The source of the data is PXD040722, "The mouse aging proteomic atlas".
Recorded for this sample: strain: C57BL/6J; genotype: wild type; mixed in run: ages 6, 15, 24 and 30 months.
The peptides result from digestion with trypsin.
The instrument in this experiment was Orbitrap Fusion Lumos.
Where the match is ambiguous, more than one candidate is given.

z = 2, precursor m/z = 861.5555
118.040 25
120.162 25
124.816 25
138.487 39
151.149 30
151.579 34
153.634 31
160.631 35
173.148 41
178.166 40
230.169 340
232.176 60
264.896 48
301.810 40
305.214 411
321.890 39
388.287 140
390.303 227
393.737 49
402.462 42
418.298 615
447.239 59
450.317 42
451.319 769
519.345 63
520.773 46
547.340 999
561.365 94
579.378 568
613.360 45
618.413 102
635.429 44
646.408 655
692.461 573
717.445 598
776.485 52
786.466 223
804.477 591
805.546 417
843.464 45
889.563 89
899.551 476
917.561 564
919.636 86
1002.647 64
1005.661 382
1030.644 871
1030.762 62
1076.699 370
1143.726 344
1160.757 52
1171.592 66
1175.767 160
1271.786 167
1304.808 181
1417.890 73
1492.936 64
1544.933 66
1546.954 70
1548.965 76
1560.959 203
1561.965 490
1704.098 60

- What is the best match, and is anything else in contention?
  {"[+304.2071]-LEVASLLLQK[+304.2071]": "99%"}

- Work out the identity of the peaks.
  451.319 is y1, 579.378 is y2, 692.461 is y3, 805.546 is y4, 1005.661 is y6, 1076.699 is y7, 1175.767 is y8, 1304.808 is y9, 418.298 is b1, 547.340 is b2, 646.408 is b3, 717.445 is b4, 804.477 is b5, 917.561 is b6, 1030.644 is b7, 1143.726 is b8, 1271.786 is b9, 561.365 is y2-H2O, 786.466 is b5-H2O, 899.551 is b6-H2O, 390.303 is a1, 519.345 is a2, 618.413 is a3, 776.485 is a5, 889.563 is a6, 1002.647 is a7, 305.214 is whole tag